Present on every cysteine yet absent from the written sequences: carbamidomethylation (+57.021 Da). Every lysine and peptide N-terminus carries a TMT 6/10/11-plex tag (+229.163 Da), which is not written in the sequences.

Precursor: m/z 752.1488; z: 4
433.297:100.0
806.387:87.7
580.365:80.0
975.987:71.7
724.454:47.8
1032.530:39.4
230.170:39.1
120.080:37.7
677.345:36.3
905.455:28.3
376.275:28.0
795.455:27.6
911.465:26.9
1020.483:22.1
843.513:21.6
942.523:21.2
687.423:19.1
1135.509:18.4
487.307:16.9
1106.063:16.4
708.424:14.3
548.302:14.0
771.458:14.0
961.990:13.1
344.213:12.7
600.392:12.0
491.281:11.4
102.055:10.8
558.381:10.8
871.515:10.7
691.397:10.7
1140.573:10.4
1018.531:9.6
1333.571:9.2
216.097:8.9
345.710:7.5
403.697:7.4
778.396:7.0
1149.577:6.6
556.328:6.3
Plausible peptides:
1. NFGEEVDDESLKELFSQFGK | firm, 99%
Modifications: only the fixed ones | Calculated mass: 3004.5638 Da | Error: +0.8 ppm | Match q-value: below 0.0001 | Protein match: Polyadenylate-binding protein (PABPC4, A0ABI8AHM2) | Position in protein: 237-256 | Species: Felis catus
Fragment ions:
Imm-E	102.055
Imm-F	120.080
SQ internal	216.097
intact tag	230.170
b1	344.213
y1	376.275
y2	433.297
KE internal	487.307
b2	491.281
b3	548.302
SLK internal	558.381
y3	580.365
LKE internal	600.392
b4	677.345
ESLK internal	687.423
y4-NH3	691.397
y4	708.424
y9++	771.458
a5	778.396
y5	795.455
b5	806.387
y11++	871.515
b6	905.455
b12++	911.465
y6	942.523
b13++	975.987
b7	1020.483
b14++	1032.530
b15++	1106.063
b8	1135.509
b16-H2O++	1140.573
b16++	1149.577
b10-H2O	1333.571

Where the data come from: Origin (species): Felis catus. The sample: material: kidney cortex. Digested with trypsin. Instrument: Orbitrap Fusion Lumos.